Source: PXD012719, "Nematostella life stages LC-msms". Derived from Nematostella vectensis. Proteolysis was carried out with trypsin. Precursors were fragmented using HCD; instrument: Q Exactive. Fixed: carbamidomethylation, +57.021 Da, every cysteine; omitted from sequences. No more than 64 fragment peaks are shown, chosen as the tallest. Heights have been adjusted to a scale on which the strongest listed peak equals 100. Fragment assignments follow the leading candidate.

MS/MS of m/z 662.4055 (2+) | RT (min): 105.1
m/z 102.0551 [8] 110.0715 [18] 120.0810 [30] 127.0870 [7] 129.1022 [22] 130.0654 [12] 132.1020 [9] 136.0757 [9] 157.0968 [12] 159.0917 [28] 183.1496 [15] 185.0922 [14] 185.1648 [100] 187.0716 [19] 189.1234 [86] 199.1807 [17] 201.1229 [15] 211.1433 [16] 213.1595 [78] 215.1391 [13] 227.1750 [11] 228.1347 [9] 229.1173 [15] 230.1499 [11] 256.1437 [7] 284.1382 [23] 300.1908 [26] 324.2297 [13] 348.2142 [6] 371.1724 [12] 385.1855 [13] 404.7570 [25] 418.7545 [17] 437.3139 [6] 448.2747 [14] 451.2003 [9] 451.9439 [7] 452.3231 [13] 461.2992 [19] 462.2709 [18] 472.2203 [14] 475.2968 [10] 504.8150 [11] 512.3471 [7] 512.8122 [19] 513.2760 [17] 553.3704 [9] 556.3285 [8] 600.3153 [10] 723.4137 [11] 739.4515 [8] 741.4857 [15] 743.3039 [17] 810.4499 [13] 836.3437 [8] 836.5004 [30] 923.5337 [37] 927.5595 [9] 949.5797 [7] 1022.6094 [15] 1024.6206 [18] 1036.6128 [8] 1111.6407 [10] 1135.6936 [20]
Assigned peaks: y_2 +IG = 189.12, y_5 +PII = 512.35, y_7 +TK = 741.49, y_8 +W = 927.56, y_9 +P = 1024.62, y_9++ = 512.81, y_10 +S = 1111.64, y_10++ = 556.33, b_2 +LV = 213.16, b_3 +S = 300.19, b_9 = 1022.61, b_10 +I = 1135.69, a_2 = 185.16, internal PII = 324.23, internal SPW = 371.17, internal PWT = 385.19, internal PIII = 437.31, internal KPII = 452.32, internal SPWT = 472.22, internal PWTKPI = 723.41, immonium W = 159.09
Top hit: LVSPWTKPIIIG, near certain, 99%
Molecular formula: C65H106N14O15 | Calculated mass: 1322.7962 Da | Mass error: +0.2 ppm | Backbone bonds with an ion: 7 of 11 | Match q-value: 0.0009 | From protein: Isocitrate dehydrogenase [NADP] (NEMVEDRAFT_v1g185113, A7S378) | Protein's organism: Nematostella vectensis | Order not shown by the fragments: L1-V2, T6-K7, P8-I9, I11-G12